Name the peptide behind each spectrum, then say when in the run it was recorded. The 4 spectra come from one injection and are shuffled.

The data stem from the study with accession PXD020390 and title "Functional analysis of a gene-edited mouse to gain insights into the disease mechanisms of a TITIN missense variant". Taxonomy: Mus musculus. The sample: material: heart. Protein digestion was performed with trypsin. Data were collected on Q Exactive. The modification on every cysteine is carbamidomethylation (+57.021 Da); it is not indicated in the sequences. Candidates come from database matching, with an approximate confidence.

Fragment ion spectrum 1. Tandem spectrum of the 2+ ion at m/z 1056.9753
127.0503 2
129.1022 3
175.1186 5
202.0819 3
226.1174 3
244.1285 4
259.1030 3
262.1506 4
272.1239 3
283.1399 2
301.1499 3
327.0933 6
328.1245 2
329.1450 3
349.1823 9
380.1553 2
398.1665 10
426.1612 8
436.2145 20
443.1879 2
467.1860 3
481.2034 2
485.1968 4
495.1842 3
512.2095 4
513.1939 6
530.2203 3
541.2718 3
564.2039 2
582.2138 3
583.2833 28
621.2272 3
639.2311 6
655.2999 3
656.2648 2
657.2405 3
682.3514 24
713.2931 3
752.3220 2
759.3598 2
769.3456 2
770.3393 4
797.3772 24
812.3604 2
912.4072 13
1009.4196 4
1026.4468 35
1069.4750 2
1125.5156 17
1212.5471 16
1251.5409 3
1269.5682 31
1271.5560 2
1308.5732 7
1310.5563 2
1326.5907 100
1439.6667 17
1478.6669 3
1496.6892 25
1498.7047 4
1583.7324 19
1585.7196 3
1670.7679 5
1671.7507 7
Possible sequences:
  N(+0.98)GVGNSSGLGGSVNDDVFSSSR [0.90]
Identified fragments: y1 175.1186; y2 262.1506; y3 349.1823; y4 436.2145; y5 583.2833; y6 682.3514; y7 797.3772; y8 912.4072; y9 1026.4468; y10 1125.5156; y11 1212.5471; y12 1269.5682; y13 1326.5907; y14 1439.6667; y15 1496.6892; y16 1583.7324; y17 1670.7679; b3 272.1239; b4 329.1450; b5 443.1879; b6 530.2203; y9-NH3 1009.4196; y13-H2O 1308.5732; b5-NH3 426.1612; b6-H2O 512.2095; b6-NH3 513.1939; b8-H2O 656.2648; b8-NH3 657.2405; b9-H2O 769.3456; a3 244.1285; a4 301.1499; internal NS 202.0819; internal GNS 259.1030
Retention time: 51.3 min

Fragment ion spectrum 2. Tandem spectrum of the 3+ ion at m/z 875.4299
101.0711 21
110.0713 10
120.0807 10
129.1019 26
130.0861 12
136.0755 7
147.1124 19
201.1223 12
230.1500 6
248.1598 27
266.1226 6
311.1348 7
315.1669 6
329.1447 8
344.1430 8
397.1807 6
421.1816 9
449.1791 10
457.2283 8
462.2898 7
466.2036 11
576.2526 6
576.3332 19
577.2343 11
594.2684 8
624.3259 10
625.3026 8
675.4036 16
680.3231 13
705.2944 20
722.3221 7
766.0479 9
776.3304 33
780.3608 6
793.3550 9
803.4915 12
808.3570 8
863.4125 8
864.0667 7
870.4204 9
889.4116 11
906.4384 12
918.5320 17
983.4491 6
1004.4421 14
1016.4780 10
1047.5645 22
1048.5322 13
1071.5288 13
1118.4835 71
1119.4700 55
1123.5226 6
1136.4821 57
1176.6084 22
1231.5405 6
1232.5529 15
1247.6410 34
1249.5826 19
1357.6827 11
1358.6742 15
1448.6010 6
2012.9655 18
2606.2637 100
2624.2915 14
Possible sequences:
  QEAHQQALDDLQAEEDKVNTLTK [0.99]
Identified fragments: y1 147.1124; y2 248.1598; y4 462.2898; y5 576.3332; y6 675.4036; y7 803.4915; y8 918.5320; y9 1047.5645; y10 1176.6084; y11 1247.6410; y11^2 624.3259; y20^3 766.0479; b3 329.1447; b4 466.2036; b5 594.2684; b6 722.3221; b7 793.3550; b7^2 397.1807; b8 906.4384; b10 1136.4821; b11 1249.5826; b11^2 625.3026; y1-H2O 129.1019; y1-NH3 130.0861; y2-H2O 230.1500; y12-H2O 1357.6827; y12-NH3 1358.6742; y19-NH3^2 1071.5288; b3-H2O 311.1348; b4-NH3 449.1791; b5-H2O 576.2526; b5-NH3 577.2343; b6-NH3 705.2944; b7-NH3 776.3304; b8-NH3 889.4116; b9-NH3 1004.4421; b10-H2O 1118.4835; b10-NH3 1119.4700; b11-NH3 1232.5529; b12-H2O^2 680.3231; b14-H2O^2 780.3608; b18-NH3^2 1016.4780; b20-H2O^2 1123.5226; a1 101.0711; internal HQ 266.1226; internal VNT 315.1669; internal LDD 344.1430; internal LDDL 457.2283; Imm-H 110.0713
Retention time: 47.0 min

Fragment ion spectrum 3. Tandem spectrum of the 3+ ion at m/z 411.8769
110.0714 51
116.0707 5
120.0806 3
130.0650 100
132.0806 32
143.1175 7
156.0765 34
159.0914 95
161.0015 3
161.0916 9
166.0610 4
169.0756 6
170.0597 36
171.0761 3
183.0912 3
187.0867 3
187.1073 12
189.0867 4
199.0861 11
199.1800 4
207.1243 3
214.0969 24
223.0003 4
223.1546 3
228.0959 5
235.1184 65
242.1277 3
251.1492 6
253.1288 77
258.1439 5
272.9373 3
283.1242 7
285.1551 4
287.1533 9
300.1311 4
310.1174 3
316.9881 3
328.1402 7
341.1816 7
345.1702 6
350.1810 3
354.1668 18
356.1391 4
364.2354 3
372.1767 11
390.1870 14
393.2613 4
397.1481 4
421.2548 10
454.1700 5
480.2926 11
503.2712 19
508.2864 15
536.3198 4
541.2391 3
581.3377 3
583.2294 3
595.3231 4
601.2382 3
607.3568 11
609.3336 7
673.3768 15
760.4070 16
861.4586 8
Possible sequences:
  WWTSGILHPH [0.99]
Identified fragments: y1 156.0765; y2 253.1288; y3 390.1870; y4 503.2712; y6 673.3768; y7 760.4070; y8 861.4586; y2-H2O 235.1184; y3-H2O 372.1767; a2 345.1702; internal SGI 258.1439; internal ILH 364.2354; internal GILH 421.2548; Imm-H 110.0714; Imm-W 159.0914
Retention time: 46.1 min

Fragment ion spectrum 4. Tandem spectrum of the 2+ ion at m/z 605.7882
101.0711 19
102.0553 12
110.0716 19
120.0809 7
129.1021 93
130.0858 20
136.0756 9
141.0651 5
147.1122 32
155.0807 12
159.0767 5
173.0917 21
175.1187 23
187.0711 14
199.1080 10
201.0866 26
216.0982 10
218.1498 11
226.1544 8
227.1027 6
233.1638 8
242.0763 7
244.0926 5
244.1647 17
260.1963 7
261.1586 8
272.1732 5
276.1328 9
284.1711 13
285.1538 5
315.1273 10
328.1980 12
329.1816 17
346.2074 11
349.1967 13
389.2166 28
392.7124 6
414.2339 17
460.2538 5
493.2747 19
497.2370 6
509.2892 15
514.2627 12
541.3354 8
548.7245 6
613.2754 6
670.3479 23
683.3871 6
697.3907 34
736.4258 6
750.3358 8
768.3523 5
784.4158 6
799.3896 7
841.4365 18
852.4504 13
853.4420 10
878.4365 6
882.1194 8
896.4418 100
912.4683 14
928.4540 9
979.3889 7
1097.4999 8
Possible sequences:
  AENPEGVTEHK [0.99]
Identified fragments: y1 147.1122; y2 284.1711; y4 514.2627; y6 670.3479; y7 799.3896; y8 896.4418; b2 201.0866; b3 315.1273; y1-H2O 129.1021; y1-NH3 130.0858; y4-NH3 497.2370; y8-H2O 878.4365; a2 173.0917; internal PEGVTE 613.2754; Imm-E 102.0553; Imm-H 110.0716
Retention time: 23.9 min